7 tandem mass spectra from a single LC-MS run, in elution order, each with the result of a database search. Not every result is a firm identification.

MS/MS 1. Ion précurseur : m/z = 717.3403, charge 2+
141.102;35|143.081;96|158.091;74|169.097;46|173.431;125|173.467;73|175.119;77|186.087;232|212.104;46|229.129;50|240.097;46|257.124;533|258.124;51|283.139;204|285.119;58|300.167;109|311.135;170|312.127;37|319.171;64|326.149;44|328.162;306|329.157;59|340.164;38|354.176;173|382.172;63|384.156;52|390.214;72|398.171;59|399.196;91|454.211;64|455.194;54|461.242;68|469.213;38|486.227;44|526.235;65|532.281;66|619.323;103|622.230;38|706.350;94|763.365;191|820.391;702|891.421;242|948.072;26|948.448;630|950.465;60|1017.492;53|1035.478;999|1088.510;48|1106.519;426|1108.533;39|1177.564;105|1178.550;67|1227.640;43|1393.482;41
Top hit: no confident match
Observed mass: 1432.666 Da

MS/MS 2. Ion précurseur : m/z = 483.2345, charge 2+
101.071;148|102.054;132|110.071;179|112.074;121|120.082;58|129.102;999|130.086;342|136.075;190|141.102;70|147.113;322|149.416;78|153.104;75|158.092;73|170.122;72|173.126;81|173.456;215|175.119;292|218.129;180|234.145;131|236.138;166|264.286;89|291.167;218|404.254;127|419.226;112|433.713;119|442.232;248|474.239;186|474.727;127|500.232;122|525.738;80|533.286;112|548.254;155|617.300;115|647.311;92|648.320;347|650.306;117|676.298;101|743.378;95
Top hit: (ac)-KM(ox)DELGSK
Chance of being right: 50%
Competing matches: K(ac)M(ox)DELGSK (confidence 45%)
Organism: Mus musculus | Observed mass: 964.454 Da
Fragment assignments under the best match:
* 102.054 = immonium E
* 129.102 = y1-H2O
* 130.086 = y1-NH3
* 147.113 = y1
* 234.145 = y2
* 291.167 = y3
* 404.254 = y4
* 474.727 = parent-NH3++
* 533.286 = y5
* 648.320 = y6

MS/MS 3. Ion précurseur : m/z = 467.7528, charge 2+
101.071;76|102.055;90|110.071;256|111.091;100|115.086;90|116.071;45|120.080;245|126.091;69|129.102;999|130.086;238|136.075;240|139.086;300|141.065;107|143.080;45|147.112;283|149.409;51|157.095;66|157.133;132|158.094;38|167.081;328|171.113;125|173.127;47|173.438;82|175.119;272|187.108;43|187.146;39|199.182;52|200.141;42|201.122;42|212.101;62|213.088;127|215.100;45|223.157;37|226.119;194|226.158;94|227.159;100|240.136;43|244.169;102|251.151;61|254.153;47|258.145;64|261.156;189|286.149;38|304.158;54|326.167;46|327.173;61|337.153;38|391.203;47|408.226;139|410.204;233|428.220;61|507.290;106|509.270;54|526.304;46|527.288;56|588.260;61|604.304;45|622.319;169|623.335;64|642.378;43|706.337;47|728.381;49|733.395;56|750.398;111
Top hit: (ac)-AAKDVFNK
Chance of being right: 70%
Competing matches: AAK(ac)DVFNK (confidence 15%)
Organism: Mus musculus | Observed mass: 933.491 Da
Fragment assignments under the best match:
* 120.080 = immonium F
* 129.102 = y1-H2O
* 130.086 = y1-NH3
* 147.112 = y1
* 157.095 = a2
* 167.081 = b2-H2O
* 254.153 = y4++
* 261.156 = y2
* 391.203 = y3-NH3
* 408.226 = y3
* 410.204 = b4-H2O
* 428.220 = b4
* 507.290 = y4
* 509.270 = b5-H2O
* 527.288 = b5
* 604.304 = y5-H2O
* 622.319 = y5
* 733.395 = y6-NH3

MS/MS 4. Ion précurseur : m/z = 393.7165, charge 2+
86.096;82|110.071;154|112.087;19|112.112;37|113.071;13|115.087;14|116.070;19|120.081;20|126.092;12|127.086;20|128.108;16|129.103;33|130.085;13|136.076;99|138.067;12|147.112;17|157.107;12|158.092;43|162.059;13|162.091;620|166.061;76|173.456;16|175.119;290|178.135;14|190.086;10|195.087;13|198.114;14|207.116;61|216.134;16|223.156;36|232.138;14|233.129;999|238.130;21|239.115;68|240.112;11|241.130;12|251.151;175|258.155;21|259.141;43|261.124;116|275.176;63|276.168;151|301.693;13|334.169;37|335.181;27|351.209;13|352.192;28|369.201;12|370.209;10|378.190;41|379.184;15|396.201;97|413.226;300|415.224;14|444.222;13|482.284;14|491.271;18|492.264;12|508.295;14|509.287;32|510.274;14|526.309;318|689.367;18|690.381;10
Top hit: no peptide assigned
Observed mass: 785.418 Da

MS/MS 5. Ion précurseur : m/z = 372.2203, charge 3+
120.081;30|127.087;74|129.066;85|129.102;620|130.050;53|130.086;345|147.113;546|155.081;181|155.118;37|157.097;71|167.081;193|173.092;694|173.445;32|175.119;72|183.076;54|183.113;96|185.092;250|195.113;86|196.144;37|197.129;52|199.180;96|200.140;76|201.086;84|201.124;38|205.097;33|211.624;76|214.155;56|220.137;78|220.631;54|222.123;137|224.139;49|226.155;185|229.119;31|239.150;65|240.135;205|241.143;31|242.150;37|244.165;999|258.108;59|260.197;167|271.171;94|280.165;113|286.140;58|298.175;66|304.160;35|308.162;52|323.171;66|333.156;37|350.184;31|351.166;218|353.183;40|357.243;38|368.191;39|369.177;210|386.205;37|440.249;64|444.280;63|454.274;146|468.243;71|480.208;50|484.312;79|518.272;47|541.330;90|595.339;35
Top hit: unassigned
Observed mass: 1113.639 Da

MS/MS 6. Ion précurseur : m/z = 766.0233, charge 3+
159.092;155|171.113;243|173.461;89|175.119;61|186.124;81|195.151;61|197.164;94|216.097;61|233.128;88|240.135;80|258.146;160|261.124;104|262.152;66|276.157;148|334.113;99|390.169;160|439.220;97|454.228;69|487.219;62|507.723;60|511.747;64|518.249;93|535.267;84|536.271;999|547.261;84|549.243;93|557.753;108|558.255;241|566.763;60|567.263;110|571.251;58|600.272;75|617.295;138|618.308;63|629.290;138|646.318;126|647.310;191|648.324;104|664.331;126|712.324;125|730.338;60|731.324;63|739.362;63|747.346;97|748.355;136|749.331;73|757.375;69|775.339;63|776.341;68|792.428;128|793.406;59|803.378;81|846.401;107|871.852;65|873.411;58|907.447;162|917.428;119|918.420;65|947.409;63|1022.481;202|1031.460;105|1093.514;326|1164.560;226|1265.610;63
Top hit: (ac)-KLGEM(ox)WNNTAADDKQPYEK
Chance of being right: 99%
Competing matches: none
Formula: C99H150N26O35S | Theoretical neutral mass: 2295.0478 Da | Precursor error: +0.1 ppm | Organism: Mus musculus | Observed mass: 2295.048 Da
Fragment assignments:
* 159.092 = immonium W
* 171.113 = b1
* 216.097 = int. NT
* 233.128 = int. PY-CO
* 258.146 = y2-H2O
* 261.124 = int. PY
* 276.157 = y2
* 390.169 = int. PYE
* 439.220 = y3
* 454.228 = y7++
* 487.219 = int. DDKQ
* 507.723 = b8-NH3++
* 511.747 = y8++
* 536.271 = y4
* 547.261 = y9++
* 557.753 = b9-H2O++
* 558.255 = b9-NH3++
* 566.763 = b9++
* 600.272 = b5-NH3
* 617.295 = b5
* 629.290 = b11-NH3++
* 646.318 = y5-H2O
* 647.310 = y5-NH3
* 664.331 = y5
* 747.346 = y13++
* 792.428 = y6
* 803.378 = b6
* 907.447 = y7
* 917.428 = b7
* 1022.481 = y8
* 1031.460 = b8
* 1093.514 = y9
* 1164.560 = y10
* 1265.610 = y11

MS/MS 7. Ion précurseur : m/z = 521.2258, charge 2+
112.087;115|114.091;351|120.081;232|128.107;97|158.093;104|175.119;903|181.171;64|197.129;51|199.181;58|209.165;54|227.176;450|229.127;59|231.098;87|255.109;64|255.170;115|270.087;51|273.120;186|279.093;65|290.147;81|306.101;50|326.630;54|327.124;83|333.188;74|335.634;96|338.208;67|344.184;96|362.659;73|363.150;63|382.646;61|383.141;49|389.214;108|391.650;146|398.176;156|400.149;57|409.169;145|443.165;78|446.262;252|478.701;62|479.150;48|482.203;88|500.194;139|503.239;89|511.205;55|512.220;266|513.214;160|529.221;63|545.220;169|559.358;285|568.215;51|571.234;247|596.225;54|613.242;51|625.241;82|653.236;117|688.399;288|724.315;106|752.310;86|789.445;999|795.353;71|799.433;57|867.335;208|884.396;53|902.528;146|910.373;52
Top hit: none found
Observed mass: 1040.437 Da

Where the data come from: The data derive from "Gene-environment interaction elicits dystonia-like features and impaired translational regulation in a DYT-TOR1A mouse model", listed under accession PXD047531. Species: Mus musculus. The study tests whether a peripheral nerve crush injury triggers dystonia-like movement in mice carrying the DYT-TOR1A knock-in mutation, compared with wild-type mice. Cortex, striatum and cerebellum from injured and naive animals were profiled by proteomics as part of a multi-omic analysis. Experimental condition: material: cerebral cortex; treatment: naive (no nerve injury); fraction: 5. The sample was digested using trypsin. The mass spectrometer used was Orbitrap Fusion, with HCD as the fragmentation method.